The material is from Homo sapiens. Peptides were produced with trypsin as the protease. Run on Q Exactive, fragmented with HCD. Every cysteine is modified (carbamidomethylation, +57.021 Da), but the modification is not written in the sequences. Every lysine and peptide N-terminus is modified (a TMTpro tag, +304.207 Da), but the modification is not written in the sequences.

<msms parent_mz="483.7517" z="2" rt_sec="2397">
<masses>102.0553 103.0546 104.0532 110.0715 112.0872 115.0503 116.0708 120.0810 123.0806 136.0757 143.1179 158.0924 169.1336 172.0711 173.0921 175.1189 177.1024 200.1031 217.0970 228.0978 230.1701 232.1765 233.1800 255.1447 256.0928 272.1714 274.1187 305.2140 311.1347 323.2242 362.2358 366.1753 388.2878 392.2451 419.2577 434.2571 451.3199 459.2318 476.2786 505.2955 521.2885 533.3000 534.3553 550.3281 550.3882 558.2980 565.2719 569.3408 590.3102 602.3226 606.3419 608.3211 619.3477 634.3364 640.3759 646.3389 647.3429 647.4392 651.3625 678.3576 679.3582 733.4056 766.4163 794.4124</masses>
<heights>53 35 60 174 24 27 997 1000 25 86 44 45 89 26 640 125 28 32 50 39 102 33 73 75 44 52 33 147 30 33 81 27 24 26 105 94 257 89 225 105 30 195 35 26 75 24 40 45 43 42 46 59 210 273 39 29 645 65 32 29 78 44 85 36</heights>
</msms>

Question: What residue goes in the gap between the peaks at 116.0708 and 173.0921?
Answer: A residue mass of 57.0215, that of glycine (G), matches the observed gap of 57.0213.

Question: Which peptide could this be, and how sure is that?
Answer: GGGGNFGP (prob. 0.99)

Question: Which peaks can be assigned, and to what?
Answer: {"internal GG": 115.0503, "y1": 116.0708, "F immonium": 120.0810, "internal GN": 172.0711, "y2": 173.0921, "tag ion": 305.2140, "b1": 362.2358, "b2": 419.2577, "b3": 476.2786, "b4": 533.3000, "a5": 619.3477, "b5": 647.3429, "a6": 766.4163, "b6": 794.4124}

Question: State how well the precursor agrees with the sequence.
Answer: The error is -0.3 ppm relative to the theoretical m/z of 483.7518.

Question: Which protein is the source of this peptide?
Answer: Heterogeneous nuclear ribonucleoproteins A2/B1 (HNRNPA2B1, P22626), residues 214 to 221.

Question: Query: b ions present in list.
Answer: b1, b2, b3, b4, b5 and b6.